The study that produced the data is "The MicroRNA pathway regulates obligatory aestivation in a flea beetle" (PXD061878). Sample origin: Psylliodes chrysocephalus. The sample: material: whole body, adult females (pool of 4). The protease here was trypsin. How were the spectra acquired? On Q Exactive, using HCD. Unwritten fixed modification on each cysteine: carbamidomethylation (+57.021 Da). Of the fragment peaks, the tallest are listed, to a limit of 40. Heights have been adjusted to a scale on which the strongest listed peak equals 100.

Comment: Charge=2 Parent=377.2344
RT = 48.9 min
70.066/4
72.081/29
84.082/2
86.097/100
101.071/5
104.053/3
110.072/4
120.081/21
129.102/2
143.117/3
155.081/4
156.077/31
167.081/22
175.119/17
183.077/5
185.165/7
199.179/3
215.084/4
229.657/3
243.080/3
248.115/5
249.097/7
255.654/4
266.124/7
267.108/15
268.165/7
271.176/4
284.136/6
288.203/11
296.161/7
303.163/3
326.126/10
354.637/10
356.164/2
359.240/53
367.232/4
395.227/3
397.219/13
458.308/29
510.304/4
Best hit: [Gln->pyro-Glu]-QAIVALR, probability 98%
Molecular formula: C34H60N10O9
Monoisotopic mass: 752.4545 Da
Error: -0.3 ppm
Matched intensity: 59%
Bond coverage: 5 of 6
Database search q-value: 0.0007
Precursor neutral mass: 752.454 Da
Assigned peaks:
| m/z | ion |
|---|---|
| 72.081 | V immonium |
| 86.097 | L/I immonium |
| 101.071 | Q immonium |
| 155.081 | a2 |
| 175.119 | y1 |
| 183.077 | b2 |
| 229.657 | y4++ |
| 268.165 | a3 |
| 271.176 | y2-NH3 |
| 288.203 | y2 |
| 296.161 | b3 |
| 359.240 | y3 |
| 367.232 | a4 |
| 395.227 | b4 |
| 458.308 | y4 |